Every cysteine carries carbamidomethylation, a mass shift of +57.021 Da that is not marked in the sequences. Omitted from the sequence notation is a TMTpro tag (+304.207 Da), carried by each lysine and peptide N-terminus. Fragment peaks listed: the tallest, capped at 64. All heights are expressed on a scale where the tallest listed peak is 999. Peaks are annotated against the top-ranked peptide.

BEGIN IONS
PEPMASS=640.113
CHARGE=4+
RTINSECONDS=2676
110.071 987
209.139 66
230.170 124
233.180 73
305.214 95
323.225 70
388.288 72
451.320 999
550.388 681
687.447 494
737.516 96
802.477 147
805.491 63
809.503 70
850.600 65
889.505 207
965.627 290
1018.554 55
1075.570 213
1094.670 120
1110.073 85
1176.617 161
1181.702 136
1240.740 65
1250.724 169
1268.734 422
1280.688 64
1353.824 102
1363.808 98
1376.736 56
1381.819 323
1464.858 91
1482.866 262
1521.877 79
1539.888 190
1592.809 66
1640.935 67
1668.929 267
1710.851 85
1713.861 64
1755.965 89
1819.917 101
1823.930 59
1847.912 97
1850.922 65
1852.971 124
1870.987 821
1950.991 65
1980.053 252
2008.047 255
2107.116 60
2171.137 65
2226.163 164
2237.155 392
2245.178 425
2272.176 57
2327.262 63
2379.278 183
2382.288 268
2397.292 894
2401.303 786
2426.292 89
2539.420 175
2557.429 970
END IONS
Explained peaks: y1 +K at 451.320 | y2 +V at 550.388 | y3 +H at 687.447 | y4 +D at 802.477 | y5 +S at 889.505 | y6 +E at 1018.554 | y7 +G at 1075.570 | y8 +T at 1176.617 | y10 +SL at 1376.736 | y12 +ES at 1592.809 | b1 +K at 737.516 | b2 +I at 850.600 | b3 +D at 965.627 | b4 +E at 1094.670 | b5 +S at 1181.702 | b6 +S at 1268.734 | b7 +L at 1381.819 | b8 +T at 1482.866 | b9 +G at 1539.888 | b10 +E at 1668.929 | b11 +S at 1755.965 | b12 +D at 1870.987 | b13 +H at 2008.047 | b14 +V at 2107.116 | b6-H2O at 1250.724 | b7-H2O at 1363.808 | b8-H2O at 1464.858 | b9-H2O at 1521.877 | b12-H2O at 1852.971 | a6 at 1240.740 | a7 at 1353.824 | a10 at 1640.935 | a13 at 1980.053 | precursor at 2557.429 | imm. H at 110.071 | tag ion at 305.214
Leading candidate: KIDESSLTGESDHVK
Probability correct: 99%
Molecular formula: C92[13C]21H188N22[15N]6O37
Monoisotopic mass: 2556.4217 Da
Backbone bonds with an ion: 14 of 14
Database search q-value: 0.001
Measured neutral mass: 2556.423 Da
Peptide ends: one end was not made by the enzyme
Order not fixed by the main ion series: none

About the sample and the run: Material from Rattus norvegicus was analysed. Cleaved with trypsin. Data acquired on Q Exactive HF.